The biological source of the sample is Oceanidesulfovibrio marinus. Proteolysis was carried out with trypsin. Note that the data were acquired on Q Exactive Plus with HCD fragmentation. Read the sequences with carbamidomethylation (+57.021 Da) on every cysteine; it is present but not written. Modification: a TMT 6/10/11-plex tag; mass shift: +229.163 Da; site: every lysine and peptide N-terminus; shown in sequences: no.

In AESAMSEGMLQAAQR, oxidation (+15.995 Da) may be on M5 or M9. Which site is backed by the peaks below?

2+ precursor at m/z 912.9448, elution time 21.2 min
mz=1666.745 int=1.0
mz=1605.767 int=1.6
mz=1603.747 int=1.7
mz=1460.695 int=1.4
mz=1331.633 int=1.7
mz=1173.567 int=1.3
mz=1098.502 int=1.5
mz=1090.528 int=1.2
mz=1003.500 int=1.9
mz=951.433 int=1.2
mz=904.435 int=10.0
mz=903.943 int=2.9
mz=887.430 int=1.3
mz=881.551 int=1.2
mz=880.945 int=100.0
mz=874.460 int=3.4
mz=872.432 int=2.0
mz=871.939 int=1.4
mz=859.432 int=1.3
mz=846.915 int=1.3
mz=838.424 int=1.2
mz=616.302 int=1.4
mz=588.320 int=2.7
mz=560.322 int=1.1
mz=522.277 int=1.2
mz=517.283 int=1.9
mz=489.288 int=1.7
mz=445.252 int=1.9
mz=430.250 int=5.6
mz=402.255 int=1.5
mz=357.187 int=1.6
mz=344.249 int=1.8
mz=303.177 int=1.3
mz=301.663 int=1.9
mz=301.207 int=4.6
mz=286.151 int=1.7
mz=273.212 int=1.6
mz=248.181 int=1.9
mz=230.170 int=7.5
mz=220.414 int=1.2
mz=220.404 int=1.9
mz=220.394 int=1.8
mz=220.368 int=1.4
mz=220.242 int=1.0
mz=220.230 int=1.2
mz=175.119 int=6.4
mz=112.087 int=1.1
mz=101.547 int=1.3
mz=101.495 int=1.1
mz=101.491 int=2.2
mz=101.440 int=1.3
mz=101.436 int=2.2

ion(s): y8 at 874.460, b7 at 951.433 and y9 at 1003.500 | fits: M5 | does not fit: M9. site: M5 | peptide: AESAM(ox)SEGMLQAAQR.

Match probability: 99%
Annotated peaks: 175.119 = y1 +R, 303.177 = y2 +Q, 445.252 = y4 +AA, 874.460 = y8, 1003.500 = y9 +E, 1090.528 = y10 +S, 301.207 = b1 +A, 430.250 = b2 +E, 517.283 = b3 +S, 588.320 = b4 +A, 951.433 = b7 +M(ox)SE, 286.151 = y2-NH3, 357.187 = y3-NH3, 1173.567 = y11-CH4SO, 1331.633 = y13-CH4SO, 887.430 = b7-CH4SO, 273.212 = a1, 402.255 = a2, 489.288 = a3, 560.322 = a4, 880.945 = precursor-CH4SO++, 903.943 = precursor-H2O++, 904.435 = precursor-NH3++, 112.087 = Imm-R-NH3, 230.170 = whole tag